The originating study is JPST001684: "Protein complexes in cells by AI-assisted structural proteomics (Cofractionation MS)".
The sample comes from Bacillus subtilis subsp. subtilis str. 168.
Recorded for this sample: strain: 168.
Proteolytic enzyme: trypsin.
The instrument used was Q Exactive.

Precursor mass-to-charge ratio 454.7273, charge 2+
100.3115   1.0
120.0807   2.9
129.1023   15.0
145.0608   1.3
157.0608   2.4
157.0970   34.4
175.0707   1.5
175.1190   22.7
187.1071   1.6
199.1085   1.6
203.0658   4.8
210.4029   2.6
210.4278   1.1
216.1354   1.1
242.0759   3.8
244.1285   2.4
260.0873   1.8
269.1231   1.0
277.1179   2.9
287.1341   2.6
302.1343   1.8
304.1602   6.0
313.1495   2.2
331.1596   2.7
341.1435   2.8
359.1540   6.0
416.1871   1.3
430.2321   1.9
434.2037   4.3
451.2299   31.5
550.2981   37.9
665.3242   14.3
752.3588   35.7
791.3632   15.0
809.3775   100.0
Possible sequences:
  VGSDVFER (firm, 99%)
Modified residues: none | Elemental formula: C39H61N11O14 | Calculated mass: 907.4399 Da | Error: +0.1 ppm | Matched intensity: 95% | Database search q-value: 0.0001 | Order taken from the database: none
Ions assigned: y1 (175.1190), y2 (304.1602), y3 (451.2299), y4 (550.2981), y5 (665.3242), y6 (752.3588), y7 (809.3775), b2 (157.0970), b3 (244.1285), b4 (359.1540), y2-NH3 (287.1341), y3-NH3 (434.2037), y7-H2O (791.3632), b4-H2O (341.1435), a2 (129.1023), a3 (216.1354), a4 (331.1596), int GS (145.0608), int SD-CO (175.0707), int SD (203.0658), int GSD-H2O (242.0759), int GSD (260.0873), int FE (277.1179), int SDV (302.1343), imm F (120.0807)